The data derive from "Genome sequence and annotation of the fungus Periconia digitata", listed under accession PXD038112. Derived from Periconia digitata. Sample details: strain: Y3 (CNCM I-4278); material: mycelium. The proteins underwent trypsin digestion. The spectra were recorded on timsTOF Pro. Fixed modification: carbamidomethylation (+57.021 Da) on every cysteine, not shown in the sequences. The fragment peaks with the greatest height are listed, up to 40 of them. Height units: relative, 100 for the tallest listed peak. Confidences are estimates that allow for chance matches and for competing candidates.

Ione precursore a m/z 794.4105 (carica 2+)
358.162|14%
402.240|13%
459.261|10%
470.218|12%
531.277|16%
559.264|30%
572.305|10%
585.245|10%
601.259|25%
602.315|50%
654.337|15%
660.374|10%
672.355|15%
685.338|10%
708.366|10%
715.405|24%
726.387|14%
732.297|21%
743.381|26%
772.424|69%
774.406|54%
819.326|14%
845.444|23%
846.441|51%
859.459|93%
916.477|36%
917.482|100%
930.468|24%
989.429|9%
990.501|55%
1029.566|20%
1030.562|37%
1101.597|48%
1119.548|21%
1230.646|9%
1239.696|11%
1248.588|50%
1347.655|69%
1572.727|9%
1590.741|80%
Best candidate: TADSLALAADSLVAGGR, probability 90%
Formula: C66H114N20O25
Error: -12.6 ppm
Bond coverage: 6 of 16
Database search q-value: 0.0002
Protein's organism: Periconia digitata
Measured neutral mass: 1586.806 Da
Peak identities:
358.162|14% <unknown>
402.240|13% <unknown>
459.261|10% <y5>
470.218|12% <b5-H2O>
531.277|16% <a6>
559.264|30% <b6>
572.305|10% <unknown>
585.245|10% <unknown>
601.259|25% <unknown>
602.315|50% <unknown>
654.337|15% <b7-H2O>
660.374|10% <unknown>
672.355|15% <b7>
685.338|10% <unknown>
708.366|10% <y15 2+>
715.405|24% <unknown>
726.387|14% <unknown>
732.297|21% <unknown>
743.381|26% <b8>
772.424|69% <unknown>
774.406|54% <y8>
819.326|14% <unknown>
845.444|23% <y9>
846.441|51% <unknown>
859.459|93% <unknown>
916.477|36% <y10>
917.482|100% <unknown>
930.468|24% <unknown>
989.429|9% <unknown>
990.501|55% <unknown>
1029.566|20% <y11>
1030.562|37% <unknown>
1101.597|48% <unknown>
1119.548|21% <unknown>
1230.646|9% <unknown>
1239.696|11% <unknown>
1248.588|50% <unknown>
1347.655|69% <unknown>
1572.727|9% <unknown>
1590.741|80% <unknown>